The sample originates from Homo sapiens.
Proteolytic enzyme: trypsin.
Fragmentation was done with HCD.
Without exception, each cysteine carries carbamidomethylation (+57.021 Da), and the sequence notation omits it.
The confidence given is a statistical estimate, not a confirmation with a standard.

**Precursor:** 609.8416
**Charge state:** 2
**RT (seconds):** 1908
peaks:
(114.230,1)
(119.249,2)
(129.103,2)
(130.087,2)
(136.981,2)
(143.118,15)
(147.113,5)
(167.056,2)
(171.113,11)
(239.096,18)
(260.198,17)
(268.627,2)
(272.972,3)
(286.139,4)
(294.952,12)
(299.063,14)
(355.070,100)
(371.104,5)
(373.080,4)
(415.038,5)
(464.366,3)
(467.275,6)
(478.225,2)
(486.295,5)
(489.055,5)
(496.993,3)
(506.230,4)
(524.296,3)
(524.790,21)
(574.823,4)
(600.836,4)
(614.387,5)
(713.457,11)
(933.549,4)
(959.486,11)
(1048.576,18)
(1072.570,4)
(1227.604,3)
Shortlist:
  AVDGYVKPQ[+0.9840]IK (prob. 99%)
PTMs: deamidation on Q9
Monoisotopic mass: 1217.6656 Da
Bonds covered: 7 of 10
Neutral mass: 1217.669 Da
Assigned peaks: y1+ +K at 147.113, y2+ +I at 260.198, y4+ +PQ[+0.9840] at 486.295, y5+ +K at 614.387, y6+ +V at 713.457, y8+ +GY at 933.549, y8++ at 467.275, y9+ +D at 1048.576, y9++ at 524.790, b2+ +AV at 171.113, b3+ +D at 286.139, b5+ +GY at 506.230, b9+ at 959.486, b10+ +I at 1072.570, y1-H2O+ at 129.103, y1-NH3+ at 130.087, a2+ at 143.118, p-H2O++ at 600.836